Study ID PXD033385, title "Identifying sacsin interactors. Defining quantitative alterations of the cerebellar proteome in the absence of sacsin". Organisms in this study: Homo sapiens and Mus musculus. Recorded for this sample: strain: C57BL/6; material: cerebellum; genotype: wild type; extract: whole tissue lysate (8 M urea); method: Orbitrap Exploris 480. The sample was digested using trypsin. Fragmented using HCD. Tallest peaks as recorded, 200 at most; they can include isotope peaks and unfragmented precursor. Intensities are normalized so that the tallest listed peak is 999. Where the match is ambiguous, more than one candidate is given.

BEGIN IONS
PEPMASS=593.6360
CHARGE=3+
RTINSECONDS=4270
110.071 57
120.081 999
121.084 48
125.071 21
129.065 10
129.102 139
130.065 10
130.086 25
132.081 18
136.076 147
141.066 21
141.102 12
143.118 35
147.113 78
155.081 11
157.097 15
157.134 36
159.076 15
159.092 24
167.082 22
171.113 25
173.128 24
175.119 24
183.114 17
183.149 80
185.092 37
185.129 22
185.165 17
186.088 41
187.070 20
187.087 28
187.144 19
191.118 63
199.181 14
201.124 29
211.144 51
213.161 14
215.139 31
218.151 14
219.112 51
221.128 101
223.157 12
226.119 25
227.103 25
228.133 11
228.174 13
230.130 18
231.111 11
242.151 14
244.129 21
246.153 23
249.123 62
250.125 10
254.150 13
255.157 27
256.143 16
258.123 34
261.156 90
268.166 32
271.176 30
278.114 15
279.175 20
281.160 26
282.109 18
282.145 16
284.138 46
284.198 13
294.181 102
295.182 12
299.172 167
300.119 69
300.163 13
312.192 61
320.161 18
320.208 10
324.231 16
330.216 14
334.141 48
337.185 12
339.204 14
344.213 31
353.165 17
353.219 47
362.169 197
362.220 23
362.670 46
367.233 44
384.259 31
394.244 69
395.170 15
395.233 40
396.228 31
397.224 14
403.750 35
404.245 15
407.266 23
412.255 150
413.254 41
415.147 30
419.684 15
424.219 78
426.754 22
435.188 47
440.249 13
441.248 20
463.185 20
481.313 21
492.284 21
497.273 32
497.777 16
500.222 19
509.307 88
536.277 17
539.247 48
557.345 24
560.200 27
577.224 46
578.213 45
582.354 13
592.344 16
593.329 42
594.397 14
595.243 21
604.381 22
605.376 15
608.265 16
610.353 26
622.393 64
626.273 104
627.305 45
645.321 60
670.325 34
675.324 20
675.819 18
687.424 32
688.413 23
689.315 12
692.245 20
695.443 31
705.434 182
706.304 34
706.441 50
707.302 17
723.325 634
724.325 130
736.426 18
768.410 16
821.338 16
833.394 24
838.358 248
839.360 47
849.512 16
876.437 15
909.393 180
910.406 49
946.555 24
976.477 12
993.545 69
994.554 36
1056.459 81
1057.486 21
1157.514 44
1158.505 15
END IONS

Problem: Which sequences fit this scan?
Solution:
- QGLLPLTFADPSDYNK [99%]

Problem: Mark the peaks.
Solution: 147.113 y1, 261.156 y2, 424.219 y3, 539.247 y4, 626.273 y5, 723.325 y6, 362.169 y6++, 838.358 y7, 419.684 y7++, 909.393 y8, 1056.459 y9, 1157.514 y10, 186.088 b2, 299.172 b3, 412.255 b4, 509.307 b5, 622.393 b6, 129.102 y1-H2O, 130.086 y1-NH3, 244.129 y2-NH3, 608.265 y5-H2O, 706.304 y6-NH3, 353.165 y6-H2O++, 821.338 y7-NH3, 675.324 y12-H2O++, 281.160 b3-H2O, 282.145 b3-NH3, 394.244 b4-H2O, 395.233 b4-NH3, 492.284 b5-NH3, 604.381 b6-H2O, 705.434 b7-H2O, 271.176 a3, 384.259 a4, 481.313 a5, 594.397 a6, 143.118 internal-GL-CO, 157.097 internal-PS-CO, 159.076 internal-AD-CO, 167.082 internal-PS-H2O, 171.113 internal-GL, 183.149 internal-LP-CO, 185.092 internal-PS, 187.070 internal-AD, 187.144 internal-LT-CO, 191.118 internal-FA-CO, 211.144 internal-LP, 215.139 internal-LT, 219.112 internal-FA, 221.128 internal-TF-CO, 231.111 internal-TF-H2O, 249.123 internal-TF, 278.114 internal-YN, 282.109 internal-DPS-H2O, 284.198 internal-GLL, 294.181 internal-PLT-H2O, 300.119 internal-DPS, 312.192 internal-PLT, 320.161 internal-TFA, 324.231 internal-LLP, 334.141 internal-FAD, 415.147 internal-DPSD, 435.188 internal-TFAD, 463.185 internal-PSDY, 577.224 internal-PSDYN, 645.321 internal-PLTFAD, 120.081 immonium F, 136.076 immonium Y, 121.084 immonium F isotope, 250.125 internal-TF isotope, 295.182 internal-PLT-H2O isotope, 362.670 y6++ isotope, 413.254 b4 isotope, 706.441 b7-H2O isotope, 707.302 y6-NH3 isotope, 724.325 y6 isotope, 839.360 y7 isotope